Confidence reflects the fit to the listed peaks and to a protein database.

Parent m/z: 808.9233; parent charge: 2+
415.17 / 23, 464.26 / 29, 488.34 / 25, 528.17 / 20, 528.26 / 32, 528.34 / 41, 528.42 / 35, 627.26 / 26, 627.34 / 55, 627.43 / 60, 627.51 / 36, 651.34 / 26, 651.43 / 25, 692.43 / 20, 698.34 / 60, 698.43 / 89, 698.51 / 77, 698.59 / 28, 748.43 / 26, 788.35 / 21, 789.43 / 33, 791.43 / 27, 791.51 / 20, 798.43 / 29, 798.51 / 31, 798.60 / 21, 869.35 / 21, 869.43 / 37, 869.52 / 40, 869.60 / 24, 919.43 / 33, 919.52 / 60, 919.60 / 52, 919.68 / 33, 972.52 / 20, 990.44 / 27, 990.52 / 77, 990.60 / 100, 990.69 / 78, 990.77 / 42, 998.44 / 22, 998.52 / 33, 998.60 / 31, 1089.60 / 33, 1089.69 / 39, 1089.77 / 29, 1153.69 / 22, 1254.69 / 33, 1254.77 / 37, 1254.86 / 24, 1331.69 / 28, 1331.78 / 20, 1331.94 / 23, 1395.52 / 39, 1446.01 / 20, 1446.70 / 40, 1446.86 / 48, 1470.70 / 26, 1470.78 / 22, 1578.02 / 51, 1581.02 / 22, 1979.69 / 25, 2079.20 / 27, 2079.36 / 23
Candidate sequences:
- [Carbamidomethyl]-DIEIVAINDLTDTK (70%)
- none of these (30%)
Observed mass: 1615.832 Da
Assignments: 415.17 -> b3; 464.26 -> y4; 528.34 -> b4; 627.43 -> b5; 692.43 -> y6; 698.43 -> b6; 788.35 -> y7-H2O; 919.52 -> y8; 972.52 -> y9-H2O; 990.60 -> y9; 1089.69 -> y10; 1153.69 -> b10; 1254.77 -> b11; 1331.69 -> y12; 1470.70 -> b13

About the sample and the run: Species listed for the study: Mycoplasmoides genitalium G37 and Mycoplasma mycoides subsp. capri str. GM12. The protease used was trypsin. Measurements were performed with LTQ Orbitrap Velos Pro as the instrument. Expect fragment mass errors of up to 0.5 m/z.